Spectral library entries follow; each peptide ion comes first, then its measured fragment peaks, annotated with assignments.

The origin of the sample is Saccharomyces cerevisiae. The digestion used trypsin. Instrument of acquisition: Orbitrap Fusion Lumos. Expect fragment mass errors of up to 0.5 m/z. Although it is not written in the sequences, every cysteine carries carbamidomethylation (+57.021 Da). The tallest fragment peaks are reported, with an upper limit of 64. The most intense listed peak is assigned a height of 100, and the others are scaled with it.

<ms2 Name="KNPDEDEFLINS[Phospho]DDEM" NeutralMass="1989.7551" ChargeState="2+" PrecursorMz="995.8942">
<mz>129.15 150.02 167.14 184.12 185.08 213.14 226.19 227.15 228.21 243.18 245.12 261.12 282.12 299.12 300.14 327.21 328.12 342.15 360.15 369.08 392.12 397.15 414.17 415.10 429.14 439.14 455.25 456.16 457.13 458.13 512.12 515.14 525.21 526.12 527.19 543.17 544.24 568.11 578.17 586.22 622.22 656.17 674.17 692.30 699.26 700.30 705.23 733.18 734.22 828.30 829.31 846.29 847.29 958.45 959.44 962.43 963.52 964.48 975.47 1070.56 1088.52 1089.48 1201.61 1202.59</mz>
<RelativeIntensity>43 21 16 15 16 28 24 21 20 36 39 47 26 35 35 15 19 38 16 21 16 20 100 21 28 25 17 17 71 19 17 18 22 17 25 74 16 19 19 45 16 22 19 32 26 17 20 46 23 34 17 31 25 15 20 43 46 28 39 15 51 34 28 26</RelativeIntensity>
<label>"" "y1" "" "" "" "" "b2-17" "" "" "b2" "" "y2-18" "" "" "" "" "" "" "" "" "" "" "" "" "" "" "b4" "" "" "" "" "" "" "" "" "" "" "" "y5-98" "" "" "" "" "y6-98" "b6" "" "" "" "" "b7" "b7 M+1" "" "" "b8-17" "" "" "" "" "b8" "b9-18" "b9" "b9 M+1" "b10" "b10 M+1"</label>
</ms2>
Confidence in the match: very strong, 99%